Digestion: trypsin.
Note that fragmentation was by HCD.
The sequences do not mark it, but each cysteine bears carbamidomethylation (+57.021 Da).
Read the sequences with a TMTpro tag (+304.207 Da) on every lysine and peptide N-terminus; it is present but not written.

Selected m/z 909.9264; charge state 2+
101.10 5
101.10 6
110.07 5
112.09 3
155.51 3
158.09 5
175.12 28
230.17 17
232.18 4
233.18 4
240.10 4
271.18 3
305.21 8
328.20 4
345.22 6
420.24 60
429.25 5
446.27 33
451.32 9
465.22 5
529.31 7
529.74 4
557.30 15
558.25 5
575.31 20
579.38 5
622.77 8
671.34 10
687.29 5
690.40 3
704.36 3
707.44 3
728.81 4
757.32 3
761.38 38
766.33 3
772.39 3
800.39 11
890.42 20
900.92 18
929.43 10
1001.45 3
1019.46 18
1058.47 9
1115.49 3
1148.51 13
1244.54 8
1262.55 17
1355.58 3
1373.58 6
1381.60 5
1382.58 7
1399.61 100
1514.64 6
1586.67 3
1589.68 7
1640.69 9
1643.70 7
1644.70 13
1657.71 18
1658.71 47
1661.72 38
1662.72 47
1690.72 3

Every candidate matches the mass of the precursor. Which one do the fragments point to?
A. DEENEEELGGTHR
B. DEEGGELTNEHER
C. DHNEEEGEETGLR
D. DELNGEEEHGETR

C = DHNEEEGEETGLR.

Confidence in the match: near certain, 99%
Peak annotations: 175.12 y1, 345.22 y3, 446.27 y4, 575.31 y5, 704.36 y6, 761.38 y7, 890.42 y8, 1019.46 y9, 1148.51 y10, 1262.55 y11, 1399.61 y12, 420.24 b1, 557.30 b2, 671.34 b3, 800.39 b4, 929.43 b5, 1058.47 b6, 529.74 b6++, 1115.49 b7, 558.25 b7++, 1244.54 b8, 622.77 b8++, 1373.58 b9, 687.29 b9++, 766.33 b11++, 158.09 y1-NH3, 271.18 y2-NH3, 328.20 y3-NH3, 429.25 y4-NH3, 1001.45 y9-H2O, 1381.60 y12-H2O, 1382.58 y12-NH3, 728.81 b10-H2O++, 757.32 b11-H2O++, 529.31 a2, 772.39 a4, 900.92 precursor-H2O++, 110.07 imm. H, 112.09 imm. R-NH3, 305.21 intact tag